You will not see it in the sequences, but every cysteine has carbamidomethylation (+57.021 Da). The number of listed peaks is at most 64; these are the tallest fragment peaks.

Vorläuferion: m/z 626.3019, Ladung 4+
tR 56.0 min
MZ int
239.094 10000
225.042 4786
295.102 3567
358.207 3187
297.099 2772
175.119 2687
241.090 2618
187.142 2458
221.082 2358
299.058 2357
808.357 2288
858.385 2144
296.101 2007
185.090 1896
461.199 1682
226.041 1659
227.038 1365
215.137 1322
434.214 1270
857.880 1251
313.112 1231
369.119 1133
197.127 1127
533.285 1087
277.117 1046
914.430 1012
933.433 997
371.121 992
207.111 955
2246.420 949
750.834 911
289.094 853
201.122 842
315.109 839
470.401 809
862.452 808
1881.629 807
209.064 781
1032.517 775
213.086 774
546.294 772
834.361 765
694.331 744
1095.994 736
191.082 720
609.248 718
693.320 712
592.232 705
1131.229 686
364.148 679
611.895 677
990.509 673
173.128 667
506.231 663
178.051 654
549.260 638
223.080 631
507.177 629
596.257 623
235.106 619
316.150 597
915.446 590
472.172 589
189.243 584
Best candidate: LTPSFEIVDDEEHQSNKVVCR (confidence 0.99)
Calculated monoisotopic mass: 2501.1857 Da; Bond coverage: 13 of 20; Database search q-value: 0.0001; Protein's organism: Nitrospira moscoviensis
Peaks accounted for:
  175.119 y1
  187.142 a2
  808.357 y13^2+
  858.385 y14^2+ iso1
  461.199 PSFE internal
  215.137 b2
  434.214 y3
  857.880 y14^2+
  197.127 b2-H2O
  533.285 y4
  914.430 y15^2+
  750.834 y12^2+
  862.452 y7
  546.294 b5
  1095.994 y18^2+
  693.320 y11^2+
  364.148 SFE internal
  990.509 y8

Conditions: Taxon: Nitrospira moscoviensis. The protein sample was treated with trypsin for digestion. Tandem mass spectra were obtained on Q Exactive.